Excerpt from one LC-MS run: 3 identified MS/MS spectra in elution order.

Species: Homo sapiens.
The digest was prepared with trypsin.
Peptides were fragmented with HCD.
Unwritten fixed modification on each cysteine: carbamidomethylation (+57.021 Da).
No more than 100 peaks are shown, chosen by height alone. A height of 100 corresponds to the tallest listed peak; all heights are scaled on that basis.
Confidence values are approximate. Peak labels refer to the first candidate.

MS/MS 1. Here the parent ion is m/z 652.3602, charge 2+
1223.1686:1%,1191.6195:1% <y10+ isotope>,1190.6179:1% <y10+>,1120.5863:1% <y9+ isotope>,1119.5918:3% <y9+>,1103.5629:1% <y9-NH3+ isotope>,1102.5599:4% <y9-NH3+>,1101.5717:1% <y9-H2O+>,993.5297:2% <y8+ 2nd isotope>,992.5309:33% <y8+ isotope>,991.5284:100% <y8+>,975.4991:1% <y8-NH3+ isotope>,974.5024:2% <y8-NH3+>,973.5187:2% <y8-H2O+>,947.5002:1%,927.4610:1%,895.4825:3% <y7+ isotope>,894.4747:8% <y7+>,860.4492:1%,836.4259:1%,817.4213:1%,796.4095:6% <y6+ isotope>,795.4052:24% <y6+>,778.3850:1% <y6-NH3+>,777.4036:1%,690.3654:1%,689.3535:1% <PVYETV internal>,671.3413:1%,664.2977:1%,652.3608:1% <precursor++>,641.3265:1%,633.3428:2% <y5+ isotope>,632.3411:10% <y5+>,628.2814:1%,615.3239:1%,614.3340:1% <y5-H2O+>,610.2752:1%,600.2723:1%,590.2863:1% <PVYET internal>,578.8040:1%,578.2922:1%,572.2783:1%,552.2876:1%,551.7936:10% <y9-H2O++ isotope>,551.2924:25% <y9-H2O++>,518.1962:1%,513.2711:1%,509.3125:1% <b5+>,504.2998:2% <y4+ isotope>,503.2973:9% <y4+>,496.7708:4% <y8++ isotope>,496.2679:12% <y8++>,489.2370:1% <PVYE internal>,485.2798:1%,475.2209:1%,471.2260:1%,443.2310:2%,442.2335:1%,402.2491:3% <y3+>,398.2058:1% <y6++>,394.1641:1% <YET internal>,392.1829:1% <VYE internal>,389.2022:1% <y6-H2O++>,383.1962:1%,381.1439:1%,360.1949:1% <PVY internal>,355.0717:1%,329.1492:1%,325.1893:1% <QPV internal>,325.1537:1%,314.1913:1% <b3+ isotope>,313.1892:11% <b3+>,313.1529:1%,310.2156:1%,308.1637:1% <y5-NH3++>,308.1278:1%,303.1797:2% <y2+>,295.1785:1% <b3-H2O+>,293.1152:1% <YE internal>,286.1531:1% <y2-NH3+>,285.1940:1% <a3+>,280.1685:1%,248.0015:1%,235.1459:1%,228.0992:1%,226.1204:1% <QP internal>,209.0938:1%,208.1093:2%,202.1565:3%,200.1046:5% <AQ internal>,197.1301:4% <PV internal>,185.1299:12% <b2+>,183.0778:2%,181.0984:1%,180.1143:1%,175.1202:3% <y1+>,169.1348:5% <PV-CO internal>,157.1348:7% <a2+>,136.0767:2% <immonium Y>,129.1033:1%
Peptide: LAQPVYETVQR
Confidence: very high
Chemical formula: C58H94N16O18
Order not fixed by the main ion series: none

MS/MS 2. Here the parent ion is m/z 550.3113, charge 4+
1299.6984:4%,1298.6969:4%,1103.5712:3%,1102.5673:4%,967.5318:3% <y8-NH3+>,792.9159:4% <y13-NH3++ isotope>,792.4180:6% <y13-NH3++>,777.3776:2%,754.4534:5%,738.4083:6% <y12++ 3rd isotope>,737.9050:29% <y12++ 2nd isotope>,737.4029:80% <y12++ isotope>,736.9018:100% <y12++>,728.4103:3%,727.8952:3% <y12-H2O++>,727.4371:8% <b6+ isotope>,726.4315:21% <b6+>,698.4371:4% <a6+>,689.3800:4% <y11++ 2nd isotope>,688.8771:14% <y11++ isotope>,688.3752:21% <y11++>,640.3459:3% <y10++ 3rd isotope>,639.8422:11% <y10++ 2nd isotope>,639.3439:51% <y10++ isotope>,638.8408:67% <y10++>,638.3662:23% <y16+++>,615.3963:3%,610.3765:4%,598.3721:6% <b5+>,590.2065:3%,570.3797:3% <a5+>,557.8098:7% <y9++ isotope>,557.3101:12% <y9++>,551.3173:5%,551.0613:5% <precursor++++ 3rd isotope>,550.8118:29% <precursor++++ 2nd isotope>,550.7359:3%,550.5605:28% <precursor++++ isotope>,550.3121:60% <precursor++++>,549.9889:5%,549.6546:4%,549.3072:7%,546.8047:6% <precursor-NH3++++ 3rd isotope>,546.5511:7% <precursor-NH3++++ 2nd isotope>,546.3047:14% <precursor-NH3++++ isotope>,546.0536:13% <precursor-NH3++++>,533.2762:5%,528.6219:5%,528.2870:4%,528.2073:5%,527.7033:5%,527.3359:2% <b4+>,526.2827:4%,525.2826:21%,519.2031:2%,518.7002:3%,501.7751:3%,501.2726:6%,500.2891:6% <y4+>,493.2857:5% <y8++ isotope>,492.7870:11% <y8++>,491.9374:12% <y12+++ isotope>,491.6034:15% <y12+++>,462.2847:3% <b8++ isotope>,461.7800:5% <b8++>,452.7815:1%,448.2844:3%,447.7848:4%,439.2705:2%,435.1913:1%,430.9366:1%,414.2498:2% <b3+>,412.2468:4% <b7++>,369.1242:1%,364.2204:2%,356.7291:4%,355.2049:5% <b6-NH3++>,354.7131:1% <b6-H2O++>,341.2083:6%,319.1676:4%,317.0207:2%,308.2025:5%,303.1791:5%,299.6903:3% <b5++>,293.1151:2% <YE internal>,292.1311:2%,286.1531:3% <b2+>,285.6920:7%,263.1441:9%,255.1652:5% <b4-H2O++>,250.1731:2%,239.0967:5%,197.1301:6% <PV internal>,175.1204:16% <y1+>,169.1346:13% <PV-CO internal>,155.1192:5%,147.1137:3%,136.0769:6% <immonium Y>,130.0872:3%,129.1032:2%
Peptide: REKLAQPVYETVQRPLDR
Confidence: very high
Chemical formula: C96H160N30O29
Order not fixed by the main ion series: R1-E2, T11-R14, P15-D17

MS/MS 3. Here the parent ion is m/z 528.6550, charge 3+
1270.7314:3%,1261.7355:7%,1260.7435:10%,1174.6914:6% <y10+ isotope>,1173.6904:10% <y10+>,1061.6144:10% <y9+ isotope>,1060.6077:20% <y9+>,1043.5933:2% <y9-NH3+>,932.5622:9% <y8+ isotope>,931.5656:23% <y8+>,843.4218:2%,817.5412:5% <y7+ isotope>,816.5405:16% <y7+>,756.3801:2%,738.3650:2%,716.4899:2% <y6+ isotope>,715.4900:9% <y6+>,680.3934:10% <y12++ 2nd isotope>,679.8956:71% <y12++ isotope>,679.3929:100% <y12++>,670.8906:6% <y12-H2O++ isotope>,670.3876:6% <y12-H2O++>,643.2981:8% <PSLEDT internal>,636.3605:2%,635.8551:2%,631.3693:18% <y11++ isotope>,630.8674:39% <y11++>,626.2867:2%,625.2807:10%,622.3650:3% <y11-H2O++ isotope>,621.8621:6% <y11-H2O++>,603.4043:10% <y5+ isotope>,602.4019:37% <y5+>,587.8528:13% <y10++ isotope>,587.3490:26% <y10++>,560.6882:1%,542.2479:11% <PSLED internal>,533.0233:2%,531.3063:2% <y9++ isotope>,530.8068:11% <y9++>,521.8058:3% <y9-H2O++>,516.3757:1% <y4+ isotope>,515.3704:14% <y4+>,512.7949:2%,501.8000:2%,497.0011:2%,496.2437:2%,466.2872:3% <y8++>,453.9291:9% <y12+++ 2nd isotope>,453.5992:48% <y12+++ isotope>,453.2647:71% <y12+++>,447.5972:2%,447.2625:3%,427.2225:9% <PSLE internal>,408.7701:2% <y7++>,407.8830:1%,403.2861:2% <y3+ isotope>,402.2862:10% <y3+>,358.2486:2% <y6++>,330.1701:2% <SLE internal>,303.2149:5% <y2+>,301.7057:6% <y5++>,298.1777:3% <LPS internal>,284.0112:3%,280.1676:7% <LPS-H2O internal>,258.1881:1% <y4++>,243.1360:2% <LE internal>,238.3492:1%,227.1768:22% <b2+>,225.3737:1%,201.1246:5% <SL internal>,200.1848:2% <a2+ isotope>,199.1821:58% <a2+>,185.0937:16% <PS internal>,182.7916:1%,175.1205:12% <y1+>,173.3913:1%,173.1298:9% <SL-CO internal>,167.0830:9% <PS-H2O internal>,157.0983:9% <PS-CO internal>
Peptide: ILPSLEDTLSLVKR
Confidence: very high
Chemical formula: C71H126N18O22
Order not fixed by the main ion series: none